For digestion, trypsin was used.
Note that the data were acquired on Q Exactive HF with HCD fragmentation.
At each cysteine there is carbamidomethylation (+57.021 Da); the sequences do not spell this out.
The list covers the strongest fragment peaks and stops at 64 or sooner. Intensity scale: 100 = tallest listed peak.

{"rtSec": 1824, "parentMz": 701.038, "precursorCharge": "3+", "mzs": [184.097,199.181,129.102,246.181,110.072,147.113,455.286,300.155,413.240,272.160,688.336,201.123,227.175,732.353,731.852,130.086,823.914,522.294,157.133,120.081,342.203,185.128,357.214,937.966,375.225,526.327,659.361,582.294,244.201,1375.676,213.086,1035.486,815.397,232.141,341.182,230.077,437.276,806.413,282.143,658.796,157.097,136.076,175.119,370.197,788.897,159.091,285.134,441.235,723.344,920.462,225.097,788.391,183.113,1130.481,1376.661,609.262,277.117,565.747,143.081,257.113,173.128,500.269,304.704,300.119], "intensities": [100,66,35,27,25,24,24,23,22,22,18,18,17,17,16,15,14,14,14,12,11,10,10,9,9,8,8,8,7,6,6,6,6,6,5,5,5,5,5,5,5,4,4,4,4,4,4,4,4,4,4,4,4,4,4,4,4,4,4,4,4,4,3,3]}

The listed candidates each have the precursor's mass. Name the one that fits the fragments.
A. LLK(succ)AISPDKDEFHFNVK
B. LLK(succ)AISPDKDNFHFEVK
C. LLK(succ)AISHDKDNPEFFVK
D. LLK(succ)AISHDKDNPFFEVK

LLK(succ)AISPDKDNFHFEVK, listed as B. Matched b and y ion counts: 14 for A, 18 for B, 11 for C and 13 for D.

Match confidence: 99%
Assignments: a2 199.181, y1-H2O 129.102, y2 246.181, Imm-H 110.072, y1 147.113, b3 455.286, int K(succ)A 300.155, int LK(succ)A 413.240, int AIS 272.160, y11 2+ 688.336, int IS 201.123, b2 227.175, y12 2+ isotope 732.353, y12 2+ 731.852, y1-NH3 130.086, y14 2+ 823.914, y4 522.294, int AI-CO 157.133, Imm-F 120.081, int LK(succ) 342.203, int AI 185.128, y3-H2O 357.214, y15 2+ 937.966, y3 375.225, b4 526.327, y5 659.361, y9 2+ 582.294, y11 1375.676, int PD 213.086, y8 1035.486, y14-NH3 2+ 815.397, int PDK 341.182, int DN 230.077, b3-H2O 437.276, y6 806.413, y13 2+ isotope 788.897, int FH 285.134, y12-NH3 2+ 723.344, y7 920.462, y13 2+ 788.391, int IS-H2O 183.113, int FE 277.117, int IS-CO 173.128, int K(succ)AIS 500.269, int SPD 300.119